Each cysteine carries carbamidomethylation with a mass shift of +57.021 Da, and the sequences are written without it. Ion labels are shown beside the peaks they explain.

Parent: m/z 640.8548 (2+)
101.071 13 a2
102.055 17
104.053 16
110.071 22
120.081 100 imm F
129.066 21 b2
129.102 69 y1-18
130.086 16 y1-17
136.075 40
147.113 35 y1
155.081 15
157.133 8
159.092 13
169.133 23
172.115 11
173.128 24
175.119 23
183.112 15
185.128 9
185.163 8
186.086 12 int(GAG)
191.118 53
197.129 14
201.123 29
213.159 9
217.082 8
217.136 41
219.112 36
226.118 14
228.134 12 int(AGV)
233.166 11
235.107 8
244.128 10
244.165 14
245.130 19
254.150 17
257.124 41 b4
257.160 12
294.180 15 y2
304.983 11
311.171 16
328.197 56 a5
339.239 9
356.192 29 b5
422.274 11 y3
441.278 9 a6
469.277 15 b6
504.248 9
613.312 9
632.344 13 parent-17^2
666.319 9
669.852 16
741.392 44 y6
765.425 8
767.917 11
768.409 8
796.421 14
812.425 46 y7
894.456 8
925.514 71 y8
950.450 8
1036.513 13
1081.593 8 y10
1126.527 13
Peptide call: AGAGVLAGFDKFK
Probability correct: 99%
PTMs: none
Chemical formula: C60H93N15O16
Calculated mass: 1279.6925 Da
Precursor error: +2.0 ppm
Bond coverage: 9 of 12
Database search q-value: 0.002
Cleavage: one end was not made by the enzyme
Order not shown by the fragments: A1-G2, G8-D10

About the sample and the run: Digestion protease: trypsin. Precursors were fragmented using HCD; instrument: Q Exactive HF-X.